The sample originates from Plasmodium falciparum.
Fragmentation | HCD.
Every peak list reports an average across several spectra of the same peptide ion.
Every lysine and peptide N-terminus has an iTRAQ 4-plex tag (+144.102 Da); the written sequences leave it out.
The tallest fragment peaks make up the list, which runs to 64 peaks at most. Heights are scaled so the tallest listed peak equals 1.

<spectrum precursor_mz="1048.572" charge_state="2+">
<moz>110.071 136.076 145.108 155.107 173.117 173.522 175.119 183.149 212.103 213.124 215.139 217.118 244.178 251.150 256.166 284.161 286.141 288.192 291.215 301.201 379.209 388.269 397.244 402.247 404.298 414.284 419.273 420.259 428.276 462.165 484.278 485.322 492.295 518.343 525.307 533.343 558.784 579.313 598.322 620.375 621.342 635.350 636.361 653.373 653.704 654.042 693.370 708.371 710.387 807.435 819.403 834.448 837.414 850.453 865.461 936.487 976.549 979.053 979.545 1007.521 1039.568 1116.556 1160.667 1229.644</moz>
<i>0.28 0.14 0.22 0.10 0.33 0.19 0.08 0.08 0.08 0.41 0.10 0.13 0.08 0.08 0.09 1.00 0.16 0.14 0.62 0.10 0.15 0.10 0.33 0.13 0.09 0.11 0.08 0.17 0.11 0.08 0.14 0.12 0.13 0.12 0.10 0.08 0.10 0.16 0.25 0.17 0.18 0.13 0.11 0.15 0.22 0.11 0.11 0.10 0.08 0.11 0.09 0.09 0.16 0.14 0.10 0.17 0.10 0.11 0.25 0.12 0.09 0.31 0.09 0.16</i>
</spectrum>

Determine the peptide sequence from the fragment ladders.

Charge 2+ and m/z 1048.572 put the neutral mass of the precursor at 2095.129 Da.

Take water plus a proton (19.018) as the start and read the y series from the C-terminus:
y1 291.215: +272.197 = K(+144.10)
y2 419.273: +128.058 = Q
y3 518.343: +99.070 = V
y 976.549: +458.206 = a gap, not read here
y 1160.667: +184.118 = a gap that fits A + L/I (order open)
Interval from the last y ion to the full peptide (MH+): 935.47 = a gap, not read here

b series (read from the N-terminus; start 1.007, a proton):
b2 379.209: +378.202 = a gap that fits A + Y, or F + S, or H + P, after taking off the terminal +144.10 (order open)
b3 492.295: +113.086 = L/I
b4 621.342: +129.047 = E
b5 708.371: +87.029 = S
b6 837.414: +129.043 = E
b7 936.487: +99.073 = V
b8 1007.521: +71.034 = A

Given the precursor mass, the b ion at 1007.521 and the y ion at 976.549 break bonds that are 113.07 apart: L/I

Putting the steps together: <378.202>LESEVAL<458.206>VQK. This is not a full sequence. L is written for L/I.

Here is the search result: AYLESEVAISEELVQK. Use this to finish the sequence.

The gap of 378.202 is [iTRAQ4plex]-AY, calculated 378.203.
The gap of 458.206 is SEEL, calculated 458.201.
Total: 2095.129 Da calculated, 2095.129 Da from the precursor.

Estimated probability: 99%
Fragment ions:
291.215: y1 +K
419.273: y2 +Q
518.343: y3 +V
976.549: y7
1160.667: y9 +AI
379.209: b2 +AY
492.295: b3 +L
621.342: b4 +E
708.371: b5 +S
837.414: b6 +E
936.487: b7 +V
1007.521: b8 +A
402.247: y2-17
819.403: b6-18
1039.568: parent-18^2+
136.076: imm. Y
145.108: whole tag